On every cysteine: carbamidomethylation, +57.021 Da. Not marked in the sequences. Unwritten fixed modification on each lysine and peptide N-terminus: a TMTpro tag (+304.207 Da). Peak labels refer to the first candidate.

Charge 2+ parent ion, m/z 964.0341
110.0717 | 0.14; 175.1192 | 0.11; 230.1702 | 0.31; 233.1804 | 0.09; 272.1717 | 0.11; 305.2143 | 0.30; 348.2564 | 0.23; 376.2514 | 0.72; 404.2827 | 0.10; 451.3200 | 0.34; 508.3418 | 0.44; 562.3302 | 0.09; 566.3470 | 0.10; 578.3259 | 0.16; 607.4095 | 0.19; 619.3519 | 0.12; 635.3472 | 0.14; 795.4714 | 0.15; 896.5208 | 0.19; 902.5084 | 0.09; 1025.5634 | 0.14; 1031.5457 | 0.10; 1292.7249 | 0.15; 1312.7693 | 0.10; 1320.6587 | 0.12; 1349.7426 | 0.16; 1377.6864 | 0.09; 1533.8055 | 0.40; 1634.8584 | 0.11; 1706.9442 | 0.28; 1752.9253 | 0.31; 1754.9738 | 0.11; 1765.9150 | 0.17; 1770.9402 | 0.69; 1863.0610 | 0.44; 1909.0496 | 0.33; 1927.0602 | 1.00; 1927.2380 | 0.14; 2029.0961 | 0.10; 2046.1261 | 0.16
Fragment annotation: [(305.2143, "whole tag"), (348.2564, "a1"), (376.2514, "b1"), (451.3200, "y1"), (508.3418, "y2"), (578.3259, "b2"), (607.4095, "y3"), (635.3472, "b3"), (795.4714, "y5"), (896.5208, "y6"), (902.5084, "b6"), (1025.5634, "y7"), (1031.5457, "b7"), (1292.7249, "y10"), (1320.6587, "b10"), (1349.7426, "y11"), (1533.8055, "y12-H2O"), (1927.0602, "p")]
Ranked matches:
1. AW(+15.99)GPGLETGMVGK (prob. 0.98)
PTMs: oxidation on W2
Monoisotopic mass: 1926.0530 Da
Share of listed intensity explained: 54%
Measured neutral mass: 1926.054 Da
Residues whose order the peaks leave open: P4-L6, G9-M10

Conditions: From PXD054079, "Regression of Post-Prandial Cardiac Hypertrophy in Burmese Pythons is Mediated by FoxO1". Derived from Python bivittatus. Conditions of this sample: material: heart ventricle tissue; mixed: pooled feeding timepoints (TMT multiplex). Digestion: trypsin. MS used: Q Exactive HF-X. Fragments with a clear isotope pattern were recalculated as singly charged ions.